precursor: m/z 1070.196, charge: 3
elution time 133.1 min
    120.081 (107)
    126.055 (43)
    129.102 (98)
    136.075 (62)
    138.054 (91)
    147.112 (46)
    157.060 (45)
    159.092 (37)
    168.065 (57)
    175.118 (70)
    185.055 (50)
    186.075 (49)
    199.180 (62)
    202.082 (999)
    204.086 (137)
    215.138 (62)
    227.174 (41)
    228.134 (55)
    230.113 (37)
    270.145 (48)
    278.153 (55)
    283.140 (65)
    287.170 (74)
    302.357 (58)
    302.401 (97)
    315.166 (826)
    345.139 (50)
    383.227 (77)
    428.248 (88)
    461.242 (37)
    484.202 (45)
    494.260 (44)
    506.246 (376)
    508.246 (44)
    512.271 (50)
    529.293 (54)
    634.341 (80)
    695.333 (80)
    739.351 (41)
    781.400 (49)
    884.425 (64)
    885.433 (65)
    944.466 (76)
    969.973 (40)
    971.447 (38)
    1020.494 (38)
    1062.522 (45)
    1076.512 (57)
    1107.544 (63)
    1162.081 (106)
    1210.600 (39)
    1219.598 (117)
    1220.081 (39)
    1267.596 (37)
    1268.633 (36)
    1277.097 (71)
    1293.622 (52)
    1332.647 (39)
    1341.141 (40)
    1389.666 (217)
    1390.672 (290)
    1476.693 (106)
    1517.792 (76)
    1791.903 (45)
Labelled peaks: y_1 at 147.112, y_2 at 278.153, y_4 at 506.246, y_5 at 634.341, y_6 at 781.400, y_7 at 944.466, y_8 at 1107.544, y_11 at 1389.666, y_11²⁺ at 695.333, y_12 at 1476.693, y_16²⁺ at 969.973, y_17²⁺ at 1020.494, y_20²⁺ at 1162.081, b_2 at 202.082, b_3 at 315.166, b_4 at 428.248, b_5 at 529.293, y_1-H2O at 129.102, y_21-NH3²⁺ at 1210.600, y_22-H2O²⁺ at 1267.596, b_2-NH3 at 185.055, b_5-NH3 at 512.271, a_3 at 287.170, int LL-CO at 199.180, int LT at 215.138, int LL at 227.174, int NL at 228.134, int TQ at 230.113, int PGQ at 283.140, int TQD at 345.139, immonium F at 120.081, immonium Y at 136.075, y_11 13C at 1390.672
Proposed sequence: SNLLTQDNGILTFSN[+0.9840]LSPGQYYFKPMMK
Match confidence: 85%
Alternatives: SNLLTQDN[+0.9840]GILTFSNLSPGQYYFKPMMK - 5%
The fragments leave the site open.
Modified residues: deamidation on N15 | Monoisotopic mass: 3207.5621 Da | Explained intensity: 71% | Backbone bonds with an ion: 16 of 27 | Observed mass: 3207.566 Da

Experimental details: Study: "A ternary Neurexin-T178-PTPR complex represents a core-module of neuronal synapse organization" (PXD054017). Species in the dataset: Mus musculus and Rattus norvegicus. Experimental condition: material: brain membrane fraction; treatment: none (input membranes); method: Q Exactive HF-X, HCD top25. The proteins were cleaved with trypsin. These are HCD spectra.